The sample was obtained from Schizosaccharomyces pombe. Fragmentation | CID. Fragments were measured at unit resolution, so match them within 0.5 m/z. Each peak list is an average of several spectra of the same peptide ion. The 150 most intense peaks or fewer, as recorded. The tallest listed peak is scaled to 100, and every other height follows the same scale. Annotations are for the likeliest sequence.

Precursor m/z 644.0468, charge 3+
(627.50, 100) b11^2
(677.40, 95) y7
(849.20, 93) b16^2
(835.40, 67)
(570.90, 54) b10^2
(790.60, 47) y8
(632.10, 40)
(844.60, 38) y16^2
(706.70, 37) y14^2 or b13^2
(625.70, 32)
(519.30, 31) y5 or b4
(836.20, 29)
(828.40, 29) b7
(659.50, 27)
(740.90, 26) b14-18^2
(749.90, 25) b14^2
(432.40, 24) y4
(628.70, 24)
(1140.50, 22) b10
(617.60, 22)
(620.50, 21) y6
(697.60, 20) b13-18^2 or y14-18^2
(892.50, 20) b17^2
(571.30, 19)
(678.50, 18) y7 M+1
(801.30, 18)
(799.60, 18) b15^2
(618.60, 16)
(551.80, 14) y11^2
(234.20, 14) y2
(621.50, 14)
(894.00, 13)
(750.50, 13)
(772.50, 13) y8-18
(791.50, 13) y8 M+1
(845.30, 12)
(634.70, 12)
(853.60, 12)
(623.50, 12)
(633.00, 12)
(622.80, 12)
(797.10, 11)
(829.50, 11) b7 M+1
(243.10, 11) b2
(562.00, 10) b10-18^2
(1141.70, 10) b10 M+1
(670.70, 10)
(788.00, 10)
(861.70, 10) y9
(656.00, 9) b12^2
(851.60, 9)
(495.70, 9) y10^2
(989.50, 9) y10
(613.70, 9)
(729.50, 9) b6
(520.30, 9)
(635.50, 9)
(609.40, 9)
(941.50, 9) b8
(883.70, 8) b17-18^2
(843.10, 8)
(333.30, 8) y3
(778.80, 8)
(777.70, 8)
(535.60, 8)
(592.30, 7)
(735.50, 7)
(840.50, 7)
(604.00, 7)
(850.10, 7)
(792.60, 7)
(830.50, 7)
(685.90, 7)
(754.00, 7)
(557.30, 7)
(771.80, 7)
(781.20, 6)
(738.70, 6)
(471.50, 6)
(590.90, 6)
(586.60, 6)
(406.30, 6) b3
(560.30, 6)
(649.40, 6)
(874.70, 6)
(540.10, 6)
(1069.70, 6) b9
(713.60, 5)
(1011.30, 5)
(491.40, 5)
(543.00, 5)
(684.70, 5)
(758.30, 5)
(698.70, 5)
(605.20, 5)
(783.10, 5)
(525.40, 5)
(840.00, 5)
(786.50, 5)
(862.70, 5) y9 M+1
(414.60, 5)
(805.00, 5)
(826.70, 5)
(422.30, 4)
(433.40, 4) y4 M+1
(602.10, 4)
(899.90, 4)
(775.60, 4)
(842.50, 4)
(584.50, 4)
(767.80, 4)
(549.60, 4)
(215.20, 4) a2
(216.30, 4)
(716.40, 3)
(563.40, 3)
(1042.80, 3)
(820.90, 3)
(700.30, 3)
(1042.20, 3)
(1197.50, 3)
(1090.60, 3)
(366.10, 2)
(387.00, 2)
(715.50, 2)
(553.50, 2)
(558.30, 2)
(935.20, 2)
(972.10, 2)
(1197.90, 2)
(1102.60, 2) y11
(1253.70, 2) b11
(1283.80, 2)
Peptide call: LEYLPIVLQALGTSVVSK (very strong, 99%)
Mods: none | Formula: C90H152N20O26 | Calculated mass: 1929.1187 Da | Intensity explained: 53% | Protein: Cullin-associated NEDD8-dissociated protein 1 (knd1, Q9P3A8) | Position in protein: 368-385 | Stretches of unproven order: L1-E2, L4-I6, T13-S14